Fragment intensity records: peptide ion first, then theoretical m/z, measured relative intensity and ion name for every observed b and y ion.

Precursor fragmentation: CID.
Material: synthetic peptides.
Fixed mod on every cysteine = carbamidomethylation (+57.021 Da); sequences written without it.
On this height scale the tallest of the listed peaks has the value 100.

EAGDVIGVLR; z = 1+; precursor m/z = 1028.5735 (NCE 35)
[444.293, 2%] y4
[472.204, 1%] b5
[557.377, 3%] y5
[642.309, 2%] b7
[656.445, 100%] y6
[741.378, 2%] b8
[771.472, 2%] y7
[828.494, 4%] y8
[899.531, 25%] y9

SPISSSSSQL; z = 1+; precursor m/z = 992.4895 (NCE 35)
[298.176, 6%] b3
[347.193, 5%] y3
[385.208, 11%] b4
[434.225, 4%] y4
[472.240, 10%] b5
[521.257, 5%] y5
[559.272, 16%] b6
[608.289, 26%] y6
[646.304, 13%] b7
[695.321, 100%] y7
[733.336, 18%] b8
[808.405, 34%] y8
[861.395, 92%] b9
[905.457, 7%] y9

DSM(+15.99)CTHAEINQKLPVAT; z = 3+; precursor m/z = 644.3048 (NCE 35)
[191.103, 1%] y2
[387.224, 8%] y4
[410.142, 1%] b7^2
[435.756, 2%] y8^2
[474.663, 4%] b8^2
[492.298, 3%] y9^2
[500.308, 5%] y5
[510.132, 2%] b4
[531.205, 7%] b9^2
[556.819, 4%] y10^2
[588.226, 10%] b10^2
[592.338, 3%] y11^2
[611.180, 6%] b5
[628.403, 8%] y6
[652.256, 8%] b11^2
[660.867, 1%] y12^2
[711.391, 1%] y13^2
[716.303, 12%] b12^2
[748.239, 2%] b6
[756.461, 3%] y7
[772.845, 38%] b13^2
[791.406, 4%] y14^2
[819.276, 2%] b7
[821.372, 5%] b14^2
[864.924, 3%] y15^2
[870.906, 100%] b15^2
[906.424, 89%] b16^2
[948.319, 9%] b8
[983.588, 1%] y9
[1061.403, 8%] b9
[1175.446, 1%] b10
[1303.504, 2%] b11

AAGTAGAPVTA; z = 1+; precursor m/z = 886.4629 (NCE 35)
[387.224, 100%] y4
[429.209, 5%] b6
[458.261, 9%] y5
[500.246, 75%] b7
[515.282, 18%] y6
[586.320, 18%] y7
[597.299, 4%] b8
[687.367, 7%] y8
[696.367, 73%] b9
[744.389, 25%] y9
[797.415, 71%] b10
[815.426, 2%] y10

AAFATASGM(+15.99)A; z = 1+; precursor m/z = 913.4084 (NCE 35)
[361.187, 3%] b4
[381.144, 5%] y4
[452.181, 22%] y5
[462.235, 3%] b5
[533.272, 36%] b6
[553.229, 33%] y6
[620.304, 27%] b7
[624.266, 25%] y7
[677.325, 29%] b8
[771.334, 35%] y8
[824.361, 100%] b9
[842.371, 3%] y9

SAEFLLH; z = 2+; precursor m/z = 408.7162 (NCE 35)
[156.077, 4%] y1
[159.076, 39%] b2
[269.161, 11%] y2
[288.119, 19%] b3
[329.682, 11%] y5^2
[365.200, 5%] y6^2
[382.245, 14%] y3
[435.187, 6%] b4
[529.313, 49%] y4
[548.271, 6%] b5
[658.356, 100%] y5
[661.356, 2%] b6
[729.393, 2%] y6

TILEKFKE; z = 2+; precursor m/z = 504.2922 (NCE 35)
[148.060, 2%] y1
[215.139, 25%] b2
[276.155, 4%] y2
[328.223, 4%] b3
[397.226, 36%] y6^2
[423.224, 6%] y3
[430.766, 4%] b7^2
[453.768, 9%] y7^2
[457.266, 5%] b4
[551.319, 10%] y4
[585.361, 2%] b5
[680.361, 18%] y5
[732.429, 6%] b6
[793.445, 100%] y6
[860.524, 9%] b7

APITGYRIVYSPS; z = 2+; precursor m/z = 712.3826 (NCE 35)
[203.103, 13%] y2
[282.181, 5%] b3
[290.135, 22%] y3
[380.211, 2%] b7^2
[383.229, 5%] b4
[436.753, 1%] b8^2
[440.250, 3%] b5
[453.198, 12%] y4
[486.287, 4%] b9^2
[492.761, 2%] y8^2
[521.272, 2%] y9^2
[552.266, 6%] y5
[567.819, 10%] b10^2
[571.796, 4%] y10^2
[603.314, 11%] b6
[611.335, 21%] b11^2
[628.338, 5%] y11^2
[659.861, 62%] b12^2
[665.350, 6%] y6
[676.864, 12%] y12^2
[759.415, 9%] b7
[821.452, 7%] y7
[872.499, 15%] b8
[971.567, 75%] b9
[984.515, 9%] y8
[1041.536, 19%] y9
[1134.631, 80%] b10
[1142.584, 25%] y10
[1221.663, 100%] b11
[1255.668, 6%] y11